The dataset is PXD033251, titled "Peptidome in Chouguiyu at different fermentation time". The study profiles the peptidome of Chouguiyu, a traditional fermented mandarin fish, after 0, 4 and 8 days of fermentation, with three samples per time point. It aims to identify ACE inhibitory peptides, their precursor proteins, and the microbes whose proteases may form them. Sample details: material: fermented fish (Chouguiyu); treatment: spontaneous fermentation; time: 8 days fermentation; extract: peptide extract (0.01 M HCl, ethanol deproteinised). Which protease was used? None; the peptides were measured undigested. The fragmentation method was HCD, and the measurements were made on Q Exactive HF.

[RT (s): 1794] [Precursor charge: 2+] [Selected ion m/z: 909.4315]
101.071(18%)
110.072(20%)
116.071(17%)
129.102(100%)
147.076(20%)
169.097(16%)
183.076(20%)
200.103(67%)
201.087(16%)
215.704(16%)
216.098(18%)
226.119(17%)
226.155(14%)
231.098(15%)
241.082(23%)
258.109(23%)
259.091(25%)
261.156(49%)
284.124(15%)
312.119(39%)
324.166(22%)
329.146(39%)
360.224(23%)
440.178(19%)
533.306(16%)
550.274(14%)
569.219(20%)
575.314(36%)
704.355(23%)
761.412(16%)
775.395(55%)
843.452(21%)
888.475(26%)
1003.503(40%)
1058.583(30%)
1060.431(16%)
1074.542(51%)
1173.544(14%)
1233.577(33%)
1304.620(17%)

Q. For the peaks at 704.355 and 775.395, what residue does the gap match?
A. The match is alanine (A): gap 71.040, residue mass 71.037.

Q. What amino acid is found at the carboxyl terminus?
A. Lysine, i.e. K.

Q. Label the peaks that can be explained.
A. y2 +NK = 261.156 | y3 +V = 360.224 | y5 +SQ = 575.314 | y6 +E = 704.355 | y7 +A = 775.395 | y8 +I = 888.475 | y9 +D = 1003.503 | y10 +A = 1074.542 | b2 +EE = 259.091 | y1-H2O = 129.102 | b2-H2O = 241.082 | b3-H2O = 312.119 | a2 = 231.098 | Q immonium = 101.071

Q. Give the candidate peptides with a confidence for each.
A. EEAEERADIAESQVNK
Confidence: secure, 99%

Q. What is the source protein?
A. Slow skeletal muscle myosin heavy chain isoform 1 (V5RFJ8), residues 1908 to 1923.

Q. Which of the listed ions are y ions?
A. y2, y3, y5, y6, y7, y8, y9 and y10.

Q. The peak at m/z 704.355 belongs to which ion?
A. The peak at m/z 704.355 is assigned to y6, which represents the last 6 residues (ESQVNK), charge 1+.